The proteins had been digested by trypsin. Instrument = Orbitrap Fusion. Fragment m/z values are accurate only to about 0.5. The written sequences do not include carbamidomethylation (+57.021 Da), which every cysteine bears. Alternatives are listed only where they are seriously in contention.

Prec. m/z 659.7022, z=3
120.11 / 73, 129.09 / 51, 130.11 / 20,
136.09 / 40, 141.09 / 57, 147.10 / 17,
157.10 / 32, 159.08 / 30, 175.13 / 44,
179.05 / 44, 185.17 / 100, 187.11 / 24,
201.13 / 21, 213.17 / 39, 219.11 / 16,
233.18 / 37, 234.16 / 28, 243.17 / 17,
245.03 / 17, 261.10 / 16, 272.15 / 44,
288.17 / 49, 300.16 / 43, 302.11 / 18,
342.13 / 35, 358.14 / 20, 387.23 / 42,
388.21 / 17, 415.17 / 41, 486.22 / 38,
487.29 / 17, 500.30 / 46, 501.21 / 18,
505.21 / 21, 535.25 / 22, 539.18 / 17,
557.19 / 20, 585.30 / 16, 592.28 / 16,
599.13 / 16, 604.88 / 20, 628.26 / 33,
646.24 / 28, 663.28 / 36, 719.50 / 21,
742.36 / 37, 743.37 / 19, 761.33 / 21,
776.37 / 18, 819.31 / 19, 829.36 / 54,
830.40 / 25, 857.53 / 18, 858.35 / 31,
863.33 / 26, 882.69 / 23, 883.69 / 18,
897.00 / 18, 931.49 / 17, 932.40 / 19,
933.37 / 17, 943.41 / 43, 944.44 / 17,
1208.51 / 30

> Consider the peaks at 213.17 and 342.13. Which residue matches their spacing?
The spacing of 128.96 matches glutamate (E), whose residue mass is 129.04.

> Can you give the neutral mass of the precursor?
Multiplying (m/z − 1.00728) by 3 gives a neutral mass of 1976.085 Da.

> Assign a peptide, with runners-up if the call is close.
VLEDLKAPTFSLQTSLSK [99%]

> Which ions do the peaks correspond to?
120.11 [immonium F], 129.09 [y1-H2O], 147.10 [y1], 185.17 [a2], 213.17 [b2], 342.13 [b3], 535.25 [y5], 592.28 [b11-H2O 2+], 604.88 [y11 2+], 646.24 [y6-NH3], 663.28 [y6], 761.33 [y14 2+], 776.37 [y7], 863.33 [y8], 1208.51 [y11]

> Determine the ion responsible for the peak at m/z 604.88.
The peak at m/z 604.88 is the ion y11 2+, which here means the last 11 residues (PTFSLQTSLSK), charge 2+.

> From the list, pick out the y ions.
y1, y5, y6, y7, y8, y11 and y14.